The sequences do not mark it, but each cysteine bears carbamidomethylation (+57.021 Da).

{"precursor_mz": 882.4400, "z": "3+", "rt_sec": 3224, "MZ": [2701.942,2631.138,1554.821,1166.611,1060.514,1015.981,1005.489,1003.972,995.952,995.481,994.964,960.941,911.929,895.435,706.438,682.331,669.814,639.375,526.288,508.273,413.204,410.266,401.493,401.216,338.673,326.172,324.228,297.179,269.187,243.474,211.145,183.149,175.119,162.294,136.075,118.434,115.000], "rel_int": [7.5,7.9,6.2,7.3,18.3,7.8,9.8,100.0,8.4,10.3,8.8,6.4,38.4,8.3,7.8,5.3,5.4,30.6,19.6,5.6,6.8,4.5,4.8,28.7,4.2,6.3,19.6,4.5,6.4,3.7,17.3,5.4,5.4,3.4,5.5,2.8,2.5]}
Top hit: LSDPLLPSPEDETGSLVHLEDPER (high)
Chemical formula: C114H181N29O43 | Theoretical neutral mass: 2644.2868 Da | Error: +4.3 ppm | Bond coverage: 7 of 23 | Source protein: Protein phosphatase Slingshot homolog 1 (SSH1, Q8WYL5) | Protein positions: 514-537 | Precursor neutral mass: 2644.298 Da | Order not fixed by the main ion series: L1-P4, P7-S8, P9-V17, H18-D21, P22-E23
Explained peaks: 175.119 [y1 +R] | 401.216 [y3 +PE] | 895.435 [y7] | 911.929 [y16++] | 1003.972 [y18++ +PS] | 1060.514 [y19++ +L] | 413.204 [b4] | 526.288 [b5 +L] | 639.375 [b6 +L] | 994.964 [y18-H2O++] | 508.273 [b5-H2O] | 183.149 [int PL-CO] | 211.145 [int PL] | 324.228 [int PLL] | 326.172 [int DPL]

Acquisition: The origin of the sample is Homo sapiens. The protease here was trypsin. MS/MS fragmentation: HCD.